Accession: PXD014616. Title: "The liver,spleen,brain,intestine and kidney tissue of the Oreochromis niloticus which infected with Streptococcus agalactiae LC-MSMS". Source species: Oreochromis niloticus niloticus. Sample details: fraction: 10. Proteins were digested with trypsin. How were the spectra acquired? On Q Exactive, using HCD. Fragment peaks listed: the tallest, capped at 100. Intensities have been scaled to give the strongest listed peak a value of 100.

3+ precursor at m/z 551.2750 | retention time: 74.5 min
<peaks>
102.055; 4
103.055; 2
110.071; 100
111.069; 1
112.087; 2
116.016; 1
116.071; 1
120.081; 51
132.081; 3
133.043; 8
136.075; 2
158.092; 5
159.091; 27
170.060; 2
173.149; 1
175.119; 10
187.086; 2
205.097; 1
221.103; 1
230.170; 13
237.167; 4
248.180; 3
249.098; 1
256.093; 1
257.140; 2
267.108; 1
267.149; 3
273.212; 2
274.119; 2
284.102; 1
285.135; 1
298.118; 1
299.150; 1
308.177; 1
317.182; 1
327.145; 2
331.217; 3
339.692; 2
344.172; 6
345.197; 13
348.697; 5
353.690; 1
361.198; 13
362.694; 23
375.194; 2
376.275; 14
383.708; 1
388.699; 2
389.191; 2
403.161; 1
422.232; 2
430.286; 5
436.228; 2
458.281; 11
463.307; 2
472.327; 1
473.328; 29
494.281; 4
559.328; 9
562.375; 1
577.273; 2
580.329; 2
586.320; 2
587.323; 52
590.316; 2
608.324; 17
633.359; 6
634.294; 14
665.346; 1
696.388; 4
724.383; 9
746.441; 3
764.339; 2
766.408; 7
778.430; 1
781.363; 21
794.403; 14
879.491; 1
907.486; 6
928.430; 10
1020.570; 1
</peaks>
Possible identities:
1. (+229.16)-DLEHFFGSEWR: 99%
Modifications: a TMT 6/10/11-plex tag on the N-terminus
Matched intensity: 69%
Cleavages seen: 9 of 10
Protein match: Heme oxygenase (HMOX1, A0A669B1F9)
Location: 98-108
Precursor neutral mass: 1650.803 Da
Assigned peaks:
mz,ion
102.055,E immonium
110.071,H immonium
112.087,R-17 immonium
120.081,F immonium
158.092,y1-17
159.091,W immonium
175.119,y1
205.097,internal FG
230.170,intact tag
249.098,internal EH-18
257.140,internal HF-28
267.108,internal EH
285.135,internal HF
344.172,y2-17
345.197,b1
353.690,b4-18^2+
361.198,y2
362.694,b4^2+
403.161,internal SEW
430.286,a2
436.228,b5^2+
458.281,b2
559.328,a3
577.273,y4
587.323,b3
634.294,y5
696.388,a4
724.383,b4
764.339,y6-17
781.363,y6
928.430,y7
Likely co-fragmented peptide: (+229.16)-TYNWLLC(+57.02)PK(+229.16), 3+, precursor 551.65. Ions: y1 376.275, y2 473.328, b2 494.281, b3 608.324, y3 633.359, y4 746.441, b4 794.403, b5 907.486, b6 1020.570